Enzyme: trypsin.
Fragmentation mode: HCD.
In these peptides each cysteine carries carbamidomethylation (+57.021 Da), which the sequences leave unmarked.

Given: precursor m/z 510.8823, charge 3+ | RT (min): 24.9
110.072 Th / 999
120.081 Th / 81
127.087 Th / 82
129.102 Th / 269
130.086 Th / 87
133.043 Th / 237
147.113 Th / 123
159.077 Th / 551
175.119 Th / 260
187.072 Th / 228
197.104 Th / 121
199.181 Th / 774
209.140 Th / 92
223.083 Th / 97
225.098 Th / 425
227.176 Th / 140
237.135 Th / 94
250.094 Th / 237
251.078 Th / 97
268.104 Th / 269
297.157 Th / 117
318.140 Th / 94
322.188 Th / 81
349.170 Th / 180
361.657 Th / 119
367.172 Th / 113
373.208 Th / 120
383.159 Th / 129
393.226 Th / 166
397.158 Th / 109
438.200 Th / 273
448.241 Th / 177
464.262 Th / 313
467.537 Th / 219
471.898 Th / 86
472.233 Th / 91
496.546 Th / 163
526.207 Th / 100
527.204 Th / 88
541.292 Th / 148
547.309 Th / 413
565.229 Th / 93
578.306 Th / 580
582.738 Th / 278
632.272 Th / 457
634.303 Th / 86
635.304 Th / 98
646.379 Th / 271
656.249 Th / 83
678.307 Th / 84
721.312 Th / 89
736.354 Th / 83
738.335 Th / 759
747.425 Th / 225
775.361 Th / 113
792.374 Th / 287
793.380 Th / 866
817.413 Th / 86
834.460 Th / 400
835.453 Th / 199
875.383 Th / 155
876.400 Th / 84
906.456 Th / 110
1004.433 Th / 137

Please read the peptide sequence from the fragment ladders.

Precursor m/z = 510.8823, charge = 3+, neutral mass = 1529.625 Da.

y fragments, read from the C-terminus, starting with one water and one proton (19.018):
y1 175.119: +156.101 = R
y2 322.188: +147.069 = F
y3 393.226: +71.038 = A
y4 464.262: +71.036 = A
y5 578.306: +114.044 = N
y6 738.335: +160.029 = C(+57.02)
y8 1004.433: +266.098 = possibly E + H (order not shown)
MH+ minus the last y ion: 526.20 = a stretch of undetermined residues

b ions in order from the N-terminus, measured from a proton (1.007):
b 268.104: +267.097 = a stretch of undetermined residues
b 367.172: +99.068 = V
b 527.204: +160.032 = C(+57.02)
b 656.249: +129.045 = E

The complement of y 738.335 lies 137.06 from b 656.249: H

What the steps support is [gap 267.097]VCEHCNAAFR; they leave the rest open.

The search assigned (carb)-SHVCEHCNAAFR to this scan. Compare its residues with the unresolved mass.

267.097 = (carb)-SH (calculated 267.097)
Peptide mass: 1529.625 Da (calculated).

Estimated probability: 99%
Fragment matches: Imm-H = 110.072, Imm-F = 120.081, Imm-C(cam) = 133.043, y_1 = 175.119, b_2-18 = 250.094, b_2 = 268.104, y_2 = 322.188, b_3 = 367.172, y_3 = 393.226, b_6^2 = 397.158, y_7^2 = 438.200, y_4 = 464.262, y_11^3 = 467.537, HVCE internal = 526.207, b_4 = 527.204, y_5 = 578.306, y_9^2 = 582.738, y_10^2 = 632.272, b_5 = 656.249, y_6-17 = 721.312, y_6 = 738.335, y_8 = 1004.433